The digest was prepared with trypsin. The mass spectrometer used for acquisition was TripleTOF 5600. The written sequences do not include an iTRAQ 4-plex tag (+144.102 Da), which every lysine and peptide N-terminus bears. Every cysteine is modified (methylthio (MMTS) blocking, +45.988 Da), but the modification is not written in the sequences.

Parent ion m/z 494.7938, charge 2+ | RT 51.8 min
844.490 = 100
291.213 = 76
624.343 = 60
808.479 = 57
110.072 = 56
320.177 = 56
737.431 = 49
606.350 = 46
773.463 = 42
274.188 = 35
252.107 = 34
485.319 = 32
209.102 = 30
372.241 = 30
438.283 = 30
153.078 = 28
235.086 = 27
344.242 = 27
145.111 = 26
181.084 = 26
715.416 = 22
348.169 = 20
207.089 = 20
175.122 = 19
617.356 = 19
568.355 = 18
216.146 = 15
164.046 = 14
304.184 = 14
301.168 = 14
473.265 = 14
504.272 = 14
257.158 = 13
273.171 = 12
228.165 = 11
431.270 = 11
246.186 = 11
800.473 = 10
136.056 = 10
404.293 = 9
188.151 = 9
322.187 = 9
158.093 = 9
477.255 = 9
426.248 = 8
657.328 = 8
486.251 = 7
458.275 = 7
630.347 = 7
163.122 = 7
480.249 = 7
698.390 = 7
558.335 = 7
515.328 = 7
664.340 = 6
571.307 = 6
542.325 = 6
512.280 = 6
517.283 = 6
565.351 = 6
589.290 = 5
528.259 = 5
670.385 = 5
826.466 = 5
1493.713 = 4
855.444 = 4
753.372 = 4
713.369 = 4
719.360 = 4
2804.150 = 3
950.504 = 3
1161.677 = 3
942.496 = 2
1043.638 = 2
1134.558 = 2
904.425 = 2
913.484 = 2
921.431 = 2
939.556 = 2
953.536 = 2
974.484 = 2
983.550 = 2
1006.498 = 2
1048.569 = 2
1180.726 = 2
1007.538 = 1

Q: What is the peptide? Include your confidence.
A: AGVLTEVR (confidence 99%)

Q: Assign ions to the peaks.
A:
mz,ion
175.122,y1+
274.188,y2+
504.272,y4+
617.356,y5+
773.463,y7+
216.146,b1+
273.171,b2+
372.241,b3+
485.319,b4+
715.416,b6+
158.093,y1-NH3+
257.158,y2-NH3+
568.355,b5-H2O+
188.151,a1+
344.242,a3+
145.111,whole tag

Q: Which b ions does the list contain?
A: b1, b2, b3, b4 and b6.

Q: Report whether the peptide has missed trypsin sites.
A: No, none.

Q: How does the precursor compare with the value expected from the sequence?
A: m/z (calc) = 494.7990; error = -10.5 ppm.